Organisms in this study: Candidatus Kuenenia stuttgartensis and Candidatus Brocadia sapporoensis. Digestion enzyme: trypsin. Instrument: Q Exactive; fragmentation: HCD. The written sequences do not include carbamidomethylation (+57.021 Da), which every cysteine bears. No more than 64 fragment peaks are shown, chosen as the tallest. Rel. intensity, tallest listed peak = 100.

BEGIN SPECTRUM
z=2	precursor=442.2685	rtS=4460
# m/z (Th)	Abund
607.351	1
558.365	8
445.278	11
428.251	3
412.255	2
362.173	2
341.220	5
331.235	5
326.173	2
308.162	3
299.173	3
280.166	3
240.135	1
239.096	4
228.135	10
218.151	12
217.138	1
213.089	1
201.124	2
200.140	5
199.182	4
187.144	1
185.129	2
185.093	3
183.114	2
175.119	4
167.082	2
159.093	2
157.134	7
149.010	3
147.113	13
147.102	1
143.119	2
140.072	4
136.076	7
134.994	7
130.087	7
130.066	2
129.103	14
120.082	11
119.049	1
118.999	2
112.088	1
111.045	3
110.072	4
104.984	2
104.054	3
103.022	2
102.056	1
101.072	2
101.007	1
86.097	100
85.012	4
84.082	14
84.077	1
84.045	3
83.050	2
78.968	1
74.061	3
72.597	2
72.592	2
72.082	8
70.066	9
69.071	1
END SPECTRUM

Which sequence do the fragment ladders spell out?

The precursor at m/z 442.2685 with charge 2+ has a neutral mass of 882.522 Da.

y-ion series, C-terminus onward, starting at 19.018 (water plus a proton):
y1 147.113: +128.095 = K
y2 218.151: +71.038 = A
y3 331.235: +113.084 = L/I
y4 445.278: +114.043 = N
y5 558.365: +113.087 = L/I
How far from the last y ion to MH+? 325.16 = an open gap

b series, read from the N-terminus, beginning at a proton (1.007):
b2 213.089: +212.082 = a gap, perhaps D + P
b3 326.173: +113.084 = L/I

From these steps alone: {212.082}LLNLAK. Leu and Ile weigh the same, so both are written L.

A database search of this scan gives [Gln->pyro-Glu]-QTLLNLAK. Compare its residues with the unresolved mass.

212.082 Da is [Gln->pyro-Glu]-QT, whose residues add up to 212.080.
Total: 882.517 Da calculated, 882.522 Da from the precursor.

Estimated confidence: 99%
Fragment assignments: 74.06 is immonium T, 84.05 is a1, 84.08 is immonium K-NH3, 86.10 is immonium L/I, 101.07 is immonium Q, 129.10 is y1-H2O, 130.09 is y1-NH3, 147.11 is y1, 157.13 is internal LA-CO, 185.09 is a2, 185.13 is internal LA, 200.14 is y2-H2O, 201.12 is y2-NH3, 213.09 is b2, 218.15 is y2, 228.14 is internal LN, 299.17 is internal NLA, 308.16 is b3-H2O, 326.17 is b3, 331.24 is y3, 341.22 is internal LLN, 412.26 is internal LNLA, 428.25 is y4-NH3, 445.28 is y4, 558.37 is y5